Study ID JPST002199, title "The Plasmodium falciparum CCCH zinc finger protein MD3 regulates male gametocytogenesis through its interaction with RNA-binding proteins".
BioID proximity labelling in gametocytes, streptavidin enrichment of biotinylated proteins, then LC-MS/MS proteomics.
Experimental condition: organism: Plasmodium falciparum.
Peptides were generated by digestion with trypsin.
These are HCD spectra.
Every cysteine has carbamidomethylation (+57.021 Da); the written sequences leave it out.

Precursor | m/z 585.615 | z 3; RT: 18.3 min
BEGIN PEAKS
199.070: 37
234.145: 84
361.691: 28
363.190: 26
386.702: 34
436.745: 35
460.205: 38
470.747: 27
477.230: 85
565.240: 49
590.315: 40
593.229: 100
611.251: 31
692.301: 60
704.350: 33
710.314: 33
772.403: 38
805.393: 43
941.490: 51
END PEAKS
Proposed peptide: EDTQHVINNNINESK (almost certain)
Formula: C71H115N23O29; Calculated monoisotopic mass: 1753.8231 Da; Observed mass: 1753.823 Da; Residues whose order the peaks leave open: E1-H5, I7-N9, S14-K15
Peak identities: y2 234.145, y3 363.190, y4-NH3 460.205, y4 477.230, y5 590.315, b5-H2O 593.229, b5 611.251, b6-H2O 692.301, y6 704.350, b6 710.314, b7-H2O 805.393